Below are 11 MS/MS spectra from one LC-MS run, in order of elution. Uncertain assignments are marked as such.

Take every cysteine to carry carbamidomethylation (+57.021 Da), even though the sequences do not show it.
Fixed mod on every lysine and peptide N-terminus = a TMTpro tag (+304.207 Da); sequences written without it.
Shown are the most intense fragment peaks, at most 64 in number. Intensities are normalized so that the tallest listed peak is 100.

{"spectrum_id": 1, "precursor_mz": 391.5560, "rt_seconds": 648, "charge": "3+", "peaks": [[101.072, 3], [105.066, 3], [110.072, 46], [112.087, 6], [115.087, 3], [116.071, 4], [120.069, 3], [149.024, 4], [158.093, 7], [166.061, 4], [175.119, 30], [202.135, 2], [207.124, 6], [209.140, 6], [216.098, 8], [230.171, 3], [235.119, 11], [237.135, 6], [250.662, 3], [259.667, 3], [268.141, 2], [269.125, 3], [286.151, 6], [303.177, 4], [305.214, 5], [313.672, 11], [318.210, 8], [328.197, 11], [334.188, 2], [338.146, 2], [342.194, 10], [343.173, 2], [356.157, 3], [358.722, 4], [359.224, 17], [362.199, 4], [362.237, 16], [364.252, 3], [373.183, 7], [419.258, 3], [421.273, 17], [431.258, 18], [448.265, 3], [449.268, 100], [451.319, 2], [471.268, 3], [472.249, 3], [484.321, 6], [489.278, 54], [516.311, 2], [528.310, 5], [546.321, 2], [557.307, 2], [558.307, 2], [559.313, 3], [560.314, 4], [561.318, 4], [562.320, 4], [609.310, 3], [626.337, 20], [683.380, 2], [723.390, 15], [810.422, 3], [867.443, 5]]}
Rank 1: GSPHVSQR isolated at M+1
Confidence: near certain
Assigned peaks: 449.27 b2; 489.28 y4; 110.07 immonium H; 175.12 y1; 626.34 y5; 431.26 b2-H2O; 421.27 a2; 362.24 b1; 723.39 y6; 235.12 internal PH; 313.67 y5^2+; 342.19 b4^2+; 216.10 internal SQ; 158.09 y1-NH3; 373.18 y3-NH3; 209.14 internal HV-CO; 286.15 y2-NH3; 237.14 internal HV; 207.12 internal PH-CO; 112.09 immonium R-NH3; 305.21 intact tag; 528.31 b3-H2O; 362.20 y6^2+; 303.18 y2; 471.27 y4-H2O; 472.25 y4-NH3; 609.31 y5-NH3; 101.07 immonium Q; 810.42 y7; 546.32 b3; 334.19 internal PHV; 683.38 b4

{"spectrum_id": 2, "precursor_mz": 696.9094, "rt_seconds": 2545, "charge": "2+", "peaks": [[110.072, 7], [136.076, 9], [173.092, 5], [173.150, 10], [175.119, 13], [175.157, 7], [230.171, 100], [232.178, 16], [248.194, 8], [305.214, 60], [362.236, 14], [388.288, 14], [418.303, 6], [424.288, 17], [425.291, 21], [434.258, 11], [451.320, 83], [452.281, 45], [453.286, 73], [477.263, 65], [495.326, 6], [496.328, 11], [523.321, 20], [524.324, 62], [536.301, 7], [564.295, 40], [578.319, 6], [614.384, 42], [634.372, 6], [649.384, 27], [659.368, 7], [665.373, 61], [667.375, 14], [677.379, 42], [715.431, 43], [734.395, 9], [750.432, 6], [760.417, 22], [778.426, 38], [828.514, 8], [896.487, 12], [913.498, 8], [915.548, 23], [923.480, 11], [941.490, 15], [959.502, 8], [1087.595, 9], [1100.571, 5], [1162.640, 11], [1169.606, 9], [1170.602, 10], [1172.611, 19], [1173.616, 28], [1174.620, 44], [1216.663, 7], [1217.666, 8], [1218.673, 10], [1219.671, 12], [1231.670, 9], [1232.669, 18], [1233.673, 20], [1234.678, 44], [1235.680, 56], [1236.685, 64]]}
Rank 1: GDSLTYK isolated at M+1
Confidence: near certain
Assigned peaks: 451.32 y1; 477.26 b2; 305.21 intact tag; 715.43 y3; 677.38 b4; 614.38 y2; 564.30 b3; 778.43 b5; 649.38 a4; 915.55 y5; 760.42 b5-H2O; 941.49 b6; 362.24 b1; 923.48 b6-H2O; 136.08 immonium Y; 913.50 a6; 828.51 y4; 659.37 b4-H2O; 536.30 a3; 750.43 a5

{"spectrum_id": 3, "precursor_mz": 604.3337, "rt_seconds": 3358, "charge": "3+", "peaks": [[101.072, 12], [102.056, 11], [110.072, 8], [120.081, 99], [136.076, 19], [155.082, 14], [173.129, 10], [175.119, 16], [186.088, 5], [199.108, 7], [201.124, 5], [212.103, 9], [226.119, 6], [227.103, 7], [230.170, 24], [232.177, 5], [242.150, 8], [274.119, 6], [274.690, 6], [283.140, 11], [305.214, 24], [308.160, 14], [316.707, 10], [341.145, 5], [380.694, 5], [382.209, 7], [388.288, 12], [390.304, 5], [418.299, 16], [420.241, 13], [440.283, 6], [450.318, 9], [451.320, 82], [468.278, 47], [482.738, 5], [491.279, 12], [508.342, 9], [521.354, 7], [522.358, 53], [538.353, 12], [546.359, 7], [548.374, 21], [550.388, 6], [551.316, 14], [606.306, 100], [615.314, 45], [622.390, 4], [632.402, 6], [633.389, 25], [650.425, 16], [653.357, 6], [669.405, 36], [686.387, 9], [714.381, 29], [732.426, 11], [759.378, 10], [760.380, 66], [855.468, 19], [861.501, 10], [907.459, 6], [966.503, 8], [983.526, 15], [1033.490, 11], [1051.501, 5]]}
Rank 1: YM[+15.9949]VIQGEPNAVIR isolated at M+1
Confidence: near certain
Assigned peaks: 468.28 b1; 615.31 b2; 669.41 y6; 714.38 b3; 305.21 intact tag; 855.47 y8; 136.08 immonium Y; 175.12 y1; 983.53 y9; 551.32 b2-CH4SO; 101.07 immonium Q; 102.06 immonium E; 283.14 internal PNA; 686.39 a3; 966.50 y9-NH3; 382.21 internal PNAV; 440.28 a1; 341.15 internal EPN

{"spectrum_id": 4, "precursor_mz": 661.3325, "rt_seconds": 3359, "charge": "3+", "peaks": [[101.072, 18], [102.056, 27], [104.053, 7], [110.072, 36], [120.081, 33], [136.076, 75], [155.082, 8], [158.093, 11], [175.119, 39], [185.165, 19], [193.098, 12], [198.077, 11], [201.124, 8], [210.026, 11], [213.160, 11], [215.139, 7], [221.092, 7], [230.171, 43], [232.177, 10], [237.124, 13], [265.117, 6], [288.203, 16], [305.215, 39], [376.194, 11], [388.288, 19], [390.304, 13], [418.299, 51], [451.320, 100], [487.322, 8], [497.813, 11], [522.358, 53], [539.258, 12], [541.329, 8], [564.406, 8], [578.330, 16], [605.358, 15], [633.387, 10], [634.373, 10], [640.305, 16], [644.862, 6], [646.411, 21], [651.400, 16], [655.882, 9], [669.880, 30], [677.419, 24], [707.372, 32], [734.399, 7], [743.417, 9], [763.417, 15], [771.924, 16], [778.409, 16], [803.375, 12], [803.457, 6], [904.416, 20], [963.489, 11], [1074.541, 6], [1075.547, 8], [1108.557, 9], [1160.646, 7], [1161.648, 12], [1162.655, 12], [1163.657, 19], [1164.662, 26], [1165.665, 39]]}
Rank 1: LCEAQGITYTYGSGR isolated at M+2
Confidence: near certain
Assigned peaks: 136.08 immonium Y; 418.30 b1; 305.22 intact tag; 175.12 y1; 707.37 b3; 102.06 immonium E; 904.42 y8; 101.07 immonium Q; 640.31 y6; 578.33 b2; 778.41 b4; 390.30 a1; 539.26 y5; 803.38 y7; 158.09 y1-NH3; 963.49 b6; 376.19 y4

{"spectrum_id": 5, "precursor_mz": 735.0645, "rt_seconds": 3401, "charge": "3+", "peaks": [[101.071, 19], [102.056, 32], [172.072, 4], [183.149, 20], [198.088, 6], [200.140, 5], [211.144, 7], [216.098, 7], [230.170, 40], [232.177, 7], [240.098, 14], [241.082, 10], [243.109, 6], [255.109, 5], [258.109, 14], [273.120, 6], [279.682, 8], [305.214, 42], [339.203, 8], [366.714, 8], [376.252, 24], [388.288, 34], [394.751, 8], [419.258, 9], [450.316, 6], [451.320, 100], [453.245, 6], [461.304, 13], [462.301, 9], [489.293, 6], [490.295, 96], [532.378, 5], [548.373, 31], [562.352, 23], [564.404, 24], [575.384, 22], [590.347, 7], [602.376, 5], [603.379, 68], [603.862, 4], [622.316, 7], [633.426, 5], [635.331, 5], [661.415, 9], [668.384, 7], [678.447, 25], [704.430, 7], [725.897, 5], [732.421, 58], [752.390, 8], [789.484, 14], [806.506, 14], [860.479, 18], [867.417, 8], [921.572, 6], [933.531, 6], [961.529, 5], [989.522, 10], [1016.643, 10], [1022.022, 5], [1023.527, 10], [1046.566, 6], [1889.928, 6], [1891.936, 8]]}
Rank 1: NAFDDEERPYLPK isolated at M+1
Confidence: near certain
Assigned peaks: 451.32 y1; 490.30 b2; 305.21 intact tag; 102.06 immonium E; 548.37 y2; 806.51 y4-H2O; 419.26 b1; 462.30 a2; 752.39 b4; 867.42 b5; 668.38 y8^2+; 921.57 y5; 725.90 y9^2+; 603.86 y7^2+

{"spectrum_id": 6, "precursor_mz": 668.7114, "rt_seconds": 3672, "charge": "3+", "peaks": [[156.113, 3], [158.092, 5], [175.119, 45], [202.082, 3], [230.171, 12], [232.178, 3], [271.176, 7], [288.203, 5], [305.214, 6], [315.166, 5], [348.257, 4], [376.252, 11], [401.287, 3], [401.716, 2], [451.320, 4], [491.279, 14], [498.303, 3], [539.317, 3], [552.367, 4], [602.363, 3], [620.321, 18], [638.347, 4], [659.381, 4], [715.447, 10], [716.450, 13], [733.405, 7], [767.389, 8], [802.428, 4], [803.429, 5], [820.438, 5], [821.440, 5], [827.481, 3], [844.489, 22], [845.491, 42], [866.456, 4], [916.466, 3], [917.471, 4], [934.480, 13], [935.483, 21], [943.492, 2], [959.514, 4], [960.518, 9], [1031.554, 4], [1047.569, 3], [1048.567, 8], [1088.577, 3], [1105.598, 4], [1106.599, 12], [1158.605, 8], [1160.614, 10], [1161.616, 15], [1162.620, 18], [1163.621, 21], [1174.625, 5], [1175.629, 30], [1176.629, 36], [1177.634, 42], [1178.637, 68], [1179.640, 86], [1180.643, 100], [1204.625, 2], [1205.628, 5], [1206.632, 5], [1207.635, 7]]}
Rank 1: AFDEVNTQLQTK isolated at M+2
Confidence: toss-up
Assigned peaks: 376.25 b1; 767.39 b4; 305.21 intact tag; 451.32 y1; 348.26 a1; 552.37 y2; 638.35 b3; 866.46 b5

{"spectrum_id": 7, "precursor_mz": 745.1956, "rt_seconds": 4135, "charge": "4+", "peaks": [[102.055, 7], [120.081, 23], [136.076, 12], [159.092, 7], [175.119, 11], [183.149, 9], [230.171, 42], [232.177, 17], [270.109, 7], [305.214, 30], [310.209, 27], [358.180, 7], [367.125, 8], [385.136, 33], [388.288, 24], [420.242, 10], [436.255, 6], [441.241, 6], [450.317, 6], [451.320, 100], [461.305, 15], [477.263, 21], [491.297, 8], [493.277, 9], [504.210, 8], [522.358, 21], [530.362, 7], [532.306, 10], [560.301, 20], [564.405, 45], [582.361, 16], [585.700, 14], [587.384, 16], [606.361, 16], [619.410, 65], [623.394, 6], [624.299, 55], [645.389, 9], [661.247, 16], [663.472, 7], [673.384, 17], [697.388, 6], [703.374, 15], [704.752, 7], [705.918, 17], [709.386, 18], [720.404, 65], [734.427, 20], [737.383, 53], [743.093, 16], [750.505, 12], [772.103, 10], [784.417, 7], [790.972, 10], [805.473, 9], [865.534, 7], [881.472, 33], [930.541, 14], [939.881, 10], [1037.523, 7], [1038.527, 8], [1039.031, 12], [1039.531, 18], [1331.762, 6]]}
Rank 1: KEEVKVEIEDDSVLK isolated at M+1
Confidence: near certain
Assigned peaks: 451.32 y1; 564.41 y2; 305.21 intact tag; 743.09 b11^3+; 585.70 b7^3+; 750.51 y4; 772.10 b12^3+; 865.53 y5; 663.47 y3; 704.75 b10^3+; 102.06 immonium E; 623.39 b8^3+

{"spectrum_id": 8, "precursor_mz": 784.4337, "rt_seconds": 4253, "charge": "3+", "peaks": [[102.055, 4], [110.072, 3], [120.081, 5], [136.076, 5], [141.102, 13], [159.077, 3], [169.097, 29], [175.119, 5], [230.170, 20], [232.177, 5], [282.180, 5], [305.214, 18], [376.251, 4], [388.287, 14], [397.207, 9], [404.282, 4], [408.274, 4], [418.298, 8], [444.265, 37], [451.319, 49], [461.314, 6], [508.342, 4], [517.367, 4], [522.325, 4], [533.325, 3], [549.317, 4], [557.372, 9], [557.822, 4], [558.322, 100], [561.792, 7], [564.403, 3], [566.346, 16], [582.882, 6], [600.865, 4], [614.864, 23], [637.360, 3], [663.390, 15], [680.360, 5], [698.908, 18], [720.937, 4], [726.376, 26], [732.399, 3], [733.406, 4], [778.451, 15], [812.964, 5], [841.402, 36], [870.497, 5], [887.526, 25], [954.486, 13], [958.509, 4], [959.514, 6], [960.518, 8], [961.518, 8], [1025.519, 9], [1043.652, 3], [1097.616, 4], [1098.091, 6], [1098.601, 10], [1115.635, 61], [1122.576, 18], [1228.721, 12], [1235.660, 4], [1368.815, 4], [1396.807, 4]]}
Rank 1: RIPTDIDLPAIDCDK isolated at M+1
Confidence: near certain
Assigned peaks: 558.32 b7^2+; 1115.64 b7; 451.32 y1; 444.27 b5^2+; 841.40 y4; 169.10 internal PA; 726.38 y3; 887.53 b5; 614.86 b8^2+; 305.21 intact tag; 1122.58 y7; 698.91 b10^2+; 566.35 y2; 663.39 b9^2+; 954.49 y5; 141.10 internal PA-CO; 1228.72 b8; 1098.60 b7-NH3; 557.37 b2-NH3; 1025.52 y6; 397.21 internal DLPA; 561.79 y7^2+; 461.31 b1; 282.18 internal LPA; 870.50 b5-NH3; 812.96 b12^2+; 1368.82 a10; 1097.62 b7-H2O; 1396.81 b10; 549.32 y2-NH3; 1235.66 y8

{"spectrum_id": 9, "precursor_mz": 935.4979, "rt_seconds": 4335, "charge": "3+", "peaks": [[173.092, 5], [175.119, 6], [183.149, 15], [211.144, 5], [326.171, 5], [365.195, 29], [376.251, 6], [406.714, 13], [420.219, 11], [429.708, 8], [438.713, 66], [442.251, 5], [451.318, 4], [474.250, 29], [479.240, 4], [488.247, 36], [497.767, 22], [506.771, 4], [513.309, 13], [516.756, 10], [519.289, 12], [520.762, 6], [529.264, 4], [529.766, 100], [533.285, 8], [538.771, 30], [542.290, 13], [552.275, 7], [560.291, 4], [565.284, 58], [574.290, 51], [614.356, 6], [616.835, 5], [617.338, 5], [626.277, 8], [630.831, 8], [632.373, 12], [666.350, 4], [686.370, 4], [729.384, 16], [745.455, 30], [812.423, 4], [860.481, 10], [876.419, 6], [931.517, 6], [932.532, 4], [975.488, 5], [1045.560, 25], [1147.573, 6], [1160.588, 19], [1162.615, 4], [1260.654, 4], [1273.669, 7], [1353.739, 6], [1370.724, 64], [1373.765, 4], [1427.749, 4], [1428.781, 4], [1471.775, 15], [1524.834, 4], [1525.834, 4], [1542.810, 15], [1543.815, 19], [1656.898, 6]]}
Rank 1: AHTDM[+15.9949]VTAIATPIDNADIIVSASR isolated at M+2
Confidence: near certain
Assigned peaks: 529.77 b7-H2O^2+; 438.71 b5^2+; 1370.72 y13; 565.28 b8-H2O^2+; 574.29 b8^2+; 488.25 b6^2+; 538.77 b7^2+; 745.46 y7; 365.20 b4^2+; 1045.56 y10; 1543.82 y15 M+1; 1160.59 y11; 729.38 b4; 1542.81 y15; 1471.78 y14; 183.15 internal PI-CO; 513.31 b2; 519.29 y5; 632.37 y6; 420.22 y4; 860.48 y8; 626.28 internal PIDNAD; 630.83 b9^2+; 429.71 b5-H2O^2+; 1273.67 y12; 614.36 b3; 1147.57 b8; 376.25 b1; 931.52 y9; 876.42 b5; 175.12 y1; 326.17 internal PID; 173.09 internal TA; 211.14 internal PI; 975.49 b6; 1260.65 b9; 812.42 b5-CH4SO; 479.24 b6-H2O^2+; 666.35 b10^2+

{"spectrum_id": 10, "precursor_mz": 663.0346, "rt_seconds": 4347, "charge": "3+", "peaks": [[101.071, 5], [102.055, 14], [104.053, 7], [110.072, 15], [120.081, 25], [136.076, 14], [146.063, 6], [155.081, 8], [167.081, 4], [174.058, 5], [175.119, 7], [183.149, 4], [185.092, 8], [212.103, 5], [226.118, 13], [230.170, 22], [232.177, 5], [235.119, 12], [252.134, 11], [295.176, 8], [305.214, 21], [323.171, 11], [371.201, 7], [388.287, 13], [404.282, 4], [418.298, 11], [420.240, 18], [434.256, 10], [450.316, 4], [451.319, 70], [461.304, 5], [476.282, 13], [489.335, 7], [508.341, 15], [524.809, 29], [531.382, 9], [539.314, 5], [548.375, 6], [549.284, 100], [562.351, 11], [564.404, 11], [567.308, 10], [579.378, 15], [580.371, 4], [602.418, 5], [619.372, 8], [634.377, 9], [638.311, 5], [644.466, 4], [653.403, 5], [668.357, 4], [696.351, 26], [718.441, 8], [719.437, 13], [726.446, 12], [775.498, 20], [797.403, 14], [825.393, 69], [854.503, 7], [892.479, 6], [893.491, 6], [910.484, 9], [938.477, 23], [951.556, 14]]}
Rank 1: DFEELPPGAFQK isolated at M+1
Confidence: near certain
Assigned peaks: 451.32 y1; 825.39 b4; 524.81 y7^2+; 696.35 b3; 120.08 immonium F; 938.48 b5; 305.21 intact tag; 420.24 b1; 579.38 y2; 797.40 a4; 102.06 immonium E; 951.56 y6; 476.28 y6^2+; 226.12 internal PGA; 726.45 y3; 562.35 y2-NH3; 323.17 internal PPGA; 252.13 internal PPG; 567.31 b2; 910.48 a5; 155.08 internal PG; 854.50 y5; 101.07 immonium Q; 539.31 a2; 668.36 a3

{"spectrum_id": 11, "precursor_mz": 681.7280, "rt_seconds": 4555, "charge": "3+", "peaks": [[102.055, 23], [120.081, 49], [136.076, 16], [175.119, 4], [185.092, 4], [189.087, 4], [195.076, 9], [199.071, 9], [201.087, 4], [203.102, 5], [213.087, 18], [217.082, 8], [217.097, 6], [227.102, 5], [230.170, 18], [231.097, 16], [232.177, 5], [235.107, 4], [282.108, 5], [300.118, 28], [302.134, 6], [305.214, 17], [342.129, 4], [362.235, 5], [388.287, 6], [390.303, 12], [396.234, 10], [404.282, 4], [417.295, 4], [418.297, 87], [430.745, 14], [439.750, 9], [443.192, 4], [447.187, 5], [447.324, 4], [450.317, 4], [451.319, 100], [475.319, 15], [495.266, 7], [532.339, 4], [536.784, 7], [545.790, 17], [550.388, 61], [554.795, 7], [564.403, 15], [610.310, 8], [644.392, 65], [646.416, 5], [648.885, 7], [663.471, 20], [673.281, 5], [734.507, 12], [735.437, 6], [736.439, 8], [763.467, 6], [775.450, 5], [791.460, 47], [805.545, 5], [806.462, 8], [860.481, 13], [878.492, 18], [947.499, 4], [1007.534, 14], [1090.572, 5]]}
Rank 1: LPEFSETEAALVK isolated at M+1
Confidence: near certain
Assigned peaks: 451.32 y1; 418.30 b1; 644.39 b3; 550.39 y2; 120.08 immonium F; 791.46 b4; 102.06 immonium E; 663.47 y3; 213.09 internal ET-H2O; 878.49 b5; 305.21 intact tag; 231.10 internal ET; 1007.53 b6; 860.48 b5-H2O; 734.51 y4; 390.30 a1; 199.07 internal SE-H2O; 217.08 internal SE; 217.10 internal FS-H2O; 763.47 a4; 302.13 internal TEA; 227.10 internal PE; 805.55 y5; 203.10 internal ET-CO; 1090.57 b7-H2O; 201.09 internal EA; 235.11 internal FS; 189.09 internal SE-CO

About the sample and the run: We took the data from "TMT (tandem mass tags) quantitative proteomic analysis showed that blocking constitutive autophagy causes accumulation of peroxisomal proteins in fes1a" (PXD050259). This one is from Arabidopsis thaliana. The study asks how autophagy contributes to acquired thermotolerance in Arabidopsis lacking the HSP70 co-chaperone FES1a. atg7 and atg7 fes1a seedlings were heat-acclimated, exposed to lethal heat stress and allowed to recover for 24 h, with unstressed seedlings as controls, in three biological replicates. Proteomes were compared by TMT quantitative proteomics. Conditions of this sample: material: seedlings; medium: MS solid medium. Proteins were cut into peptides with trypsin. Run on Q Exactive HF, fragmented with HCD.